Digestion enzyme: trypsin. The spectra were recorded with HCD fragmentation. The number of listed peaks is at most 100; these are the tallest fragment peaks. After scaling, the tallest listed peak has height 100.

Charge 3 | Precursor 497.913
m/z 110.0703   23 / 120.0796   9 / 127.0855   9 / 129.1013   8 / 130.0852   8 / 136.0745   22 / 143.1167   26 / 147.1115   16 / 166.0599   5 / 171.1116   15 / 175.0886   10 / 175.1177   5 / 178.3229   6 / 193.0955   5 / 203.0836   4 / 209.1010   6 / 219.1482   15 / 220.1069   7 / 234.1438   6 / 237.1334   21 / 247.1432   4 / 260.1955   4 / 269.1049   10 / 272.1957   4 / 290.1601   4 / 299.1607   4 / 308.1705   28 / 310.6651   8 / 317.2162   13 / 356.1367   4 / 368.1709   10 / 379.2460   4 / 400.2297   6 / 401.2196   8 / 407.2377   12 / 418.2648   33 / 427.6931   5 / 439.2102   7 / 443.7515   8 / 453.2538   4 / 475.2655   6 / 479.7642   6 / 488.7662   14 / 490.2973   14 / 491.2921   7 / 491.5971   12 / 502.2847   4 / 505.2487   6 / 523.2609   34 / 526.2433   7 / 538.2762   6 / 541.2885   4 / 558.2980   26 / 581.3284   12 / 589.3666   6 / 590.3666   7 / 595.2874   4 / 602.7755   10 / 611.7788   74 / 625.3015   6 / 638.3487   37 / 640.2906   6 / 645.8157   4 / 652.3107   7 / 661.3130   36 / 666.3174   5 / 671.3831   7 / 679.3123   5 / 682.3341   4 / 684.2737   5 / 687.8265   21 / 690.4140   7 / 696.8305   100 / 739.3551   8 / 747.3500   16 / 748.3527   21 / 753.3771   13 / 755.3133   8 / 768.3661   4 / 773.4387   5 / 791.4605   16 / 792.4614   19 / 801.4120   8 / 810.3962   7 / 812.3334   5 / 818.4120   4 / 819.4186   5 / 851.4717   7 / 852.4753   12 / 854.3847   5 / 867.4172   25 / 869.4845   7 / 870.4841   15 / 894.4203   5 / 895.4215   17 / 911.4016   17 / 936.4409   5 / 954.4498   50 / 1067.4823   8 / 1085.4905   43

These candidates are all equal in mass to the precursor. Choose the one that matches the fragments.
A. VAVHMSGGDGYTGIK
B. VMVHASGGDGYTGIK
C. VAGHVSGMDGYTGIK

Option A: VAVHMSGGDGYTGIK. b and y ions matched: 22 for A, 18 for B and 14 for C.

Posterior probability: 0.99
Annotated peaks: y1 = 147.1115 | y2 = 260.1955 | y3 = 317.2162 | y4 = 418.2648 | y5 = 581.3284 | y6 = 638.3487 | y7 = 753.3771 | y8 = 810.3962 | y9 = 867.4172 | y10 = 954.4498 | y11 = 1085.4905 | y12^2 = 611.7788 | y13^2 = 661.3130 | y14^2 = 696.8305 | b2 = 171.1116 | b4 = 407.2377 | b5 = 538.2762 | b7 = 682.3341 | b8 = 739.3551 | b9 = 854.3847 | b9^2 = 427.6931 | b10 = 911.4016 | y1-H2O = 129.1013 | y1-NH3 = 130.0852 | y10-H2O = 936.4409 | y11-H2O = 1067.4823 | y12-H2O^2 = 602.7755 | y13-H2O^2 = 652.3107 | y14-H2O^2 = 687.8265 | a2 = 143.1167 | a4 = 379.2460 | internal-VH = 237.1334 | internal-HM = 269.1049 | internal-AVH = 308.1705 | internal-HMS = 356.1367 | internal-VHM = 368.1709 | internal-AVHM = 439.2102 | Imm-H = 110.0703 | Imm-Y = 136.0745